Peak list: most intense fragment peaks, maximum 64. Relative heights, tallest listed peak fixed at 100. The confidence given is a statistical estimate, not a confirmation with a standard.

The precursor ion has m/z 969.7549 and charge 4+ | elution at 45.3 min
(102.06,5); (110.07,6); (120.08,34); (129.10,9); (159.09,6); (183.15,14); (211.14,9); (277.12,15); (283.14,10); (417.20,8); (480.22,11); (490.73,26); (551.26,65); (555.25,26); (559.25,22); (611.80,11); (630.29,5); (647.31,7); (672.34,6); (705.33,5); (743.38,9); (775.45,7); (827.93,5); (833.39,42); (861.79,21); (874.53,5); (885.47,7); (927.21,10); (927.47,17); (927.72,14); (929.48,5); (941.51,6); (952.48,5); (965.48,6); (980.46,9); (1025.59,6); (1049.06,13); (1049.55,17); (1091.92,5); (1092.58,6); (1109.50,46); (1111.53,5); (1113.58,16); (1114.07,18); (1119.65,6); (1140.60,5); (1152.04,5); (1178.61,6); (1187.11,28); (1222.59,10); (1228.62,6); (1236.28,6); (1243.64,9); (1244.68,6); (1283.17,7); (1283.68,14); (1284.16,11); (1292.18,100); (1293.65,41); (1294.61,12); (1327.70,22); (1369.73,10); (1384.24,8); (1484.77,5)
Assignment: HNEVAPGQFEIAPIFESQNLAVDHNMLVMEVLRK [90%]
Mods: none
Formula: C172H271N47O51S2
Calculated mass: 3874.9498 Da
Mass error: +10.5 ppm
Share of listed intensity explained: 77%
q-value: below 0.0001
Neutral mass: 3874.990 Da
Residues whose order the peaks leave open: H1-V4, P6-G7, S17-Q18, N19-L20, A21-V22, H24-L27, M29-K34
Peak assignments: 102.06 immonium E, 110.07 immonium H, 120.08 immonium F, 129.10 y_1-H2O, 183.15 PI-CO internal, 211.14 PI internal, 277.12 FE internal, 283.14 PGQ internal, 417.20 b_8 2+, 480.22 b_4, 490.73 b_9 2+, 551.26 b_5, 555.25 b_10 2+, 559.25 PGQFE internal, 611.80 b_11 2+, 630.29 b_6-H2O, 647.31 b_12 2+, 672.34 PGQFEI internal, 705.33 b_7, 743.38 b_14-H2O 2+, 775.45 y_6, 827.93 y_14 2+, 833.39 b_8, 861.79 y_22 3+, 874.53 y_7, 885.47 y_23 3+, 941.51 y_16 2+, 965.48 p-NH3 4+, 980.46 b_9, 1049.06 y_18 2+, 1109.50 b_10, 1111.53 b_20 2+, 1113.58 y_19 2+, 1178.61 y_20-NH3 2+, 1187.11 y_20 2+, 1222.59 b_11, 1243.64 y_21 2+, 1283.17 y_22-H2O 2+, 1283.68 y_22-NH3 2+, 1292.18 y_22 2+, 1327.70 y_23 2+, 1369.73 y_11, 1384.24 y_24 2+, 1484.77 y_12

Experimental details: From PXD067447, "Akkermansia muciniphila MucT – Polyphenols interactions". Derived from Akkermansia muciniphila ATCC BAA-835. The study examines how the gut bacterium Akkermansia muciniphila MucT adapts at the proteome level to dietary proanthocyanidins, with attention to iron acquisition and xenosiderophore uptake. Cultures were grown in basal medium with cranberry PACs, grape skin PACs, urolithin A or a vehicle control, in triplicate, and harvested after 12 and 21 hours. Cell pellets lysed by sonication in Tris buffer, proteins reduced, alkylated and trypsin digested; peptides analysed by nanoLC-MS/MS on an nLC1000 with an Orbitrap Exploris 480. Sample conditions: strain: MucT (ATCC BAA-835); material: cells; medium: basal medium; treatment: vehicle control; time: 21 h. Peptides were generated by digestion with trypsin. Precursors were fragmented using HCD; instrument: Orbitrap Exploris 480.